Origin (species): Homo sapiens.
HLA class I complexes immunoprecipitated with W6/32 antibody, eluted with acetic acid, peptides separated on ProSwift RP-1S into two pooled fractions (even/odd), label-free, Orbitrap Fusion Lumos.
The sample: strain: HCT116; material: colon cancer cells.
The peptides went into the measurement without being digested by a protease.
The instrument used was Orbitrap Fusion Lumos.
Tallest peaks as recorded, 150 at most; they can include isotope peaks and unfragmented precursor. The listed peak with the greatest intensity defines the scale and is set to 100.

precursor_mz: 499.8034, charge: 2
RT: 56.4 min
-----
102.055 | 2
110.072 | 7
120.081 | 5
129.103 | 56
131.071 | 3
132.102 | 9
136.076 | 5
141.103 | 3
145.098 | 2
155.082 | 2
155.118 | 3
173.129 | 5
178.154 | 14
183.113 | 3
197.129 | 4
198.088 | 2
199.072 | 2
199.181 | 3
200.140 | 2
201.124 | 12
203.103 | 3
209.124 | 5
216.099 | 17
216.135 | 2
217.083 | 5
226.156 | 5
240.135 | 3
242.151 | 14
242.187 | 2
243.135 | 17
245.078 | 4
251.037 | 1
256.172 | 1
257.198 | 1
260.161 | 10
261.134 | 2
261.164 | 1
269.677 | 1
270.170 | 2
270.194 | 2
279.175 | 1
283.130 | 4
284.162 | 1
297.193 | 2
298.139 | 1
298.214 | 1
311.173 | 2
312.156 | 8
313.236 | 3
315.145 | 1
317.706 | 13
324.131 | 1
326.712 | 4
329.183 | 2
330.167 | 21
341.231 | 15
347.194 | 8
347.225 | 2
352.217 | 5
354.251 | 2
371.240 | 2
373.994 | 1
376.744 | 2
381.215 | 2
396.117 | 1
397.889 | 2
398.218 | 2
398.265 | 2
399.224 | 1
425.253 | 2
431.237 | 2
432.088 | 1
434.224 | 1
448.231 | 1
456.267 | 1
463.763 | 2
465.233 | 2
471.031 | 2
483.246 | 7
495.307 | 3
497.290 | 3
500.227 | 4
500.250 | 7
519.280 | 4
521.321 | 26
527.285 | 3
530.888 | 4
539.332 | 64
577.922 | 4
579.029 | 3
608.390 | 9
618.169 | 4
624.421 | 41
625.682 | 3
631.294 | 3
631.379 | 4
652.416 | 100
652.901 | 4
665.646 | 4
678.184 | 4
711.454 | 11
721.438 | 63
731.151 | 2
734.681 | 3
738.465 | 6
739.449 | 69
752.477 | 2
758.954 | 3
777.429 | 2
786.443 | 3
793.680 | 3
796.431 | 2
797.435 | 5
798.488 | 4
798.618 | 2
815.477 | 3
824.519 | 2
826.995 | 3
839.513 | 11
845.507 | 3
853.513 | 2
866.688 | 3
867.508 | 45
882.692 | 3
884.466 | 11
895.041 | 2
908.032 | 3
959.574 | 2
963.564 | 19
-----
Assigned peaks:
- 132.102: y1
- 260.161: y2
- 347.194: y3
- 270.194: b2
- 341.231: b3
- 539.332: b5
- 270.170: b5^2+
- 652.416: b6
- 326.712: b6^2+
- 739.449: b7
- 867.508: b8
- 242.151: y2-H2O
- 243.135: y2-NH3
- 329.183: y3-H2O
- 330.167: y3-NH3
- 521.321: b5-H2O
- 317.706: b6-H2O^2+
- 721.438: b7-H2O
- 425.253: b8-H2O^2+
- 313.236: a3
- 624.421: a6
- 711.454: a7
- 839.513: a8
- 173.129: internal-LS-CO
- 183.113: internal-LS-H2O
- 198.088: internal-SQ-H2O
- 201.124: internal-LS
- 216.099: internal-SQ
- 399.224: internal-PTLS
- 527.285: internal-PTLSQ
- 261.164: y2 13C
Hits:
* RLAPTLSQL - 98%
Elemental formula: C44H79N13O13
Calculated mass: 997.5920 Da
Precursor error: +0.2 ppm
Share of listed intensity explained: 61%